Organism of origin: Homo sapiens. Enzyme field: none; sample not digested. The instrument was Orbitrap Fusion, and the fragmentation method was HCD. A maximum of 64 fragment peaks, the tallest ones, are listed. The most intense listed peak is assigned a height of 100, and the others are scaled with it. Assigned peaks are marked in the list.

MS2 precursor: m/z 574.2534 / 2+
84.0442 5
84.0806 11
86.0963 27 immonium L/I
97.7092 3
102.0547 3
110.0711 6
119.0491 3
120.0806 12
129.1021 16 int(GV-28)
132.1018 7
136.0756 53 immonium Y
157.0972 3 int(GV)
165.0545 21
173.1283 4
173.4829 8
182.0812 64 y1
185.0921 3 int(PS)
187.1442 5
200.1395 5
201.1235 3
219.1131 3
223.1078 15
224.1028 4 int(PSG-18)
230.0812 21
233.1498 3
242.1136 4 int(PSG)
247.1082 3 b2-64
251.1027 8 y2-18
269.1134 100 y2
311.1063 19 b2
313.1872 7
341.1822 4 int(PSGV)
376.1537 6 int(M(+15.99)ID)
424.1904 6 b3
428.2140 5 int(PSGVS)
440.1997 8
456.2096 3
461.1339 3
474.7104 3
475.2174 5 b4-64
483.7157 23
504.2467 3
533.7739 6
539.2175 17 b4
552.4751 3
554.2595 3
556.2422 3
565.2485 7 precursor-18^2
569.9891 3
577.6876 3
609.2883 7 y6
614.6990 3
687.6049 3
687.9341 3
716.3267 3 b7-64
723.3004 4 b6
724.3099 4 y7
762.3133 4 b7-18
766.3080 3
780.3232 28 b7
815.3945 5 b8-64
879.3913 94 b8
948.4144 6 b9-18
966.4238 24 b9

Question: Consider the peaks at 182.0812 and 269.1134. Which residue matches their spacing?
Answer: The step is 87.0322; serine (S) has residue mass 87.0320 and matches it.

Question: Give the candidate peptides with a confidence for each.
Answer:
#1 YM(+15.99)IDPSGVSY	99%